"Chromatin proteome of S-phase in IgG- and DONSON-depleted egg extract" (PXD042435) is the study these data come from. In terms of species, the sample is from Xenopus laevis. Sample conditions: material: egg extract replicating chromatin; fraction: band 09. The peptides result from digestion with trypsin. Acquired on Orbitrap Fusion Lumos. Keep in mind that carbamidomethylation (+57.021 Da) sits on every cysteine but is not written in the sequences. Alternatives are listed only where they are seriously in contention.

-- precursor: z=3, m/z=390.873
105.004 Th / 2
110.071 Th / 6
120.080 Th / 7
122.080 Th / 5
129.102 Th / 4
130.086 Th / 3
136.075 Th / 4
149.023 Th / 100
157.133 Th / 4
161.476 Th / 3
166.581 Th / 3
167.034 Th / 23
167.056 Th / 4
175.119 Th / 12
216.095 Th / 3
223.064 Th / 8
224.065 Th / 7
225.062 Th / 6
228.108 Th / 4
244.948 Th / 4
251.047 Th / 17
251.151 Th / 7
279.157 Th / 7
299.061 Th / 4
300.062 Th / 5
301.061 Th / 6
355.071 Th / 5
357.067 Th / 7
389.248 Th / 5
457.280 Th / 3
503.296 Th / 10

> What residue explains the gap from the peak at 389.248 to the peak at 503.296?
Taking the difference yields 114.048, in agreement with asparagine (N), residue mass 114.043.

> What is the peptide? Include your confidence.
LHGM(+15.99)NVNTIR [very strong, 99%]

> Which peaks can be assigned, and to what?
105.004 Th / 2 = n/a
110.071 Th / 6 = immonium H
120.080 Th / 7 = n/a
122.080 Th / 5 = n/a
129.102 Th / 4 = n/a
130.086 Th / 3 = n/a
136.075 Th / 4 = n/a
149.023 Th / 100 = n/a
157.133 Th / 4 = n/a
161.476 Th / 3 = n/a
166.581 Th / 3 = n/a
167.034 Th / 23 = n/a
167.056 Th / 4 = n/a
175.119 Th / 12 = y1+
216.095 Th / 3 = n/a
223.064 Th / 8 = n/a
224.065 Th / 7 = n/a
225.062 Th / 6 = n/a
228.108 Th / 4 = b4++
244.948 Th / 4 = n/a
251.047 Th / 17 = n/a
251.151 Th / 7 = b2+
279.157 Th / 7 = n/a
299.061 Th / 4 = n/a
300.062 Th / 5 = n/a
301.061 Th / 6 = n/a
355.071 Th / 5 = n/a
357.067 Th / 7 = n/a
389.248 Th / 5 = y3+
457.280 Th / 3 = n/a
503.296 Th / 10 = y4+

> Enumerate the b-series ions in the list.
b2 and b4.

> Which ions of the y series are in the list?
y1, y3 and y4.

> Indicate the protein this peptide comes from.
Replication protein A 32 kDa subunit-A (rpa2-a, Q6IP18), residues 240 to 249.

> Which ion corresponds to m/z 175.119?
Assignment for m/z 175.119: y1+, i.e. the last residue (R), charge 1+.